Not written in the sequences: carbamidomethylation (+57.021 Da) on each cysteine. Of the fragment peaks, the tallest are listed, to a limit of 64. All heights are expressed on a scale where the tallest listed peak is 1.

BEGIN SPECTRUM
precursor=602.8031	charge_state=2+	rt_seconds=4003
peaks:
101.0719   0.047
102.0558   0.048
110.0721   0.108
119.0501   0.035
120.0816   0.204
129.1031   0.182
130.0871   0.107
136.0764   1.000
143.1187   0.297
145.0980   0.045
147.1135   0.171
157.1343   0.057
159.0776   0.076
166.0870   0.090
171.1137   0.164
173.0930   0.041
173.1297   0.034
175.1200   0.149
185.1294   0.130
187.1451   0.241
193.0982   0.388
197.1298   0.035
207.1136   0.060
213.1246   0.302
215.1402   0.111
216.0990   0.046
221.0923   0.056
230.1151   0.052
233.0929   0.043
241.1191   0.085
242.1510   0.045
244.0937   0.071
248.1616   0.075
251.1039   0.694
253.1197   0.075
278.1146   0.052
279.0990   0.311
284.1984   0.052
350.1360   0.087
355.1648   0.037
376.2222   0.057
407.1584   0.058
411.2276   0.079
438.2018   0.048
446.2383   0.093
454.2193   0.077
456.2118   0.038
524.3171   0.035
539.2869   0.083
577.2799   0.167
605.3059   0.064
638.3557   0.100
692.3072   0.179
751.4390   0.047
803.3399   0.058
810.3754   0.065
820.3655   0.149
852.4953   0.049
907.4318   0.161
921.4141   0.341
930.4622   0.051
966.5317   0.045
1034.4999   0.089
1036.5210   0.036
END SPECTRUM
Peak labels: 101.0719 immonium Q, 143.1187 a2, 171.1137 b2, 175.1200 y1, 284.1984 b3, 446.2383 y4, 577.2799 y5, 692.3072 y6, 803.3399 y7-NH3, 820.3655 y7, 921.4141 y8, 1034.4999 y9
ID: GIITQDMGVDR
How sure: 90%
Formula: C49H85N15O18S
Matched intensity: 22%
Bond coverage: 7 of 10
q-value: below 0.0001
Protein: Electron transfer flavoprotein-ubiquinone oxidoreductase (CAALFM_C501960CA, A0A1D8PNB3)
Position in protein: 214-224
Neutral mass: 1203.592 Da
Order not shown by the fragments: G1-I2, G8-D10

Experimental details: Sample origin: Candida albicans. Recorded for this sample: material: isolated mitochondria; extract: FASP trypsin digest. Proteolytic enzyme: trypsin. Spectra were recorded on LTQ Orbitrap Elite using HCD fragmentation.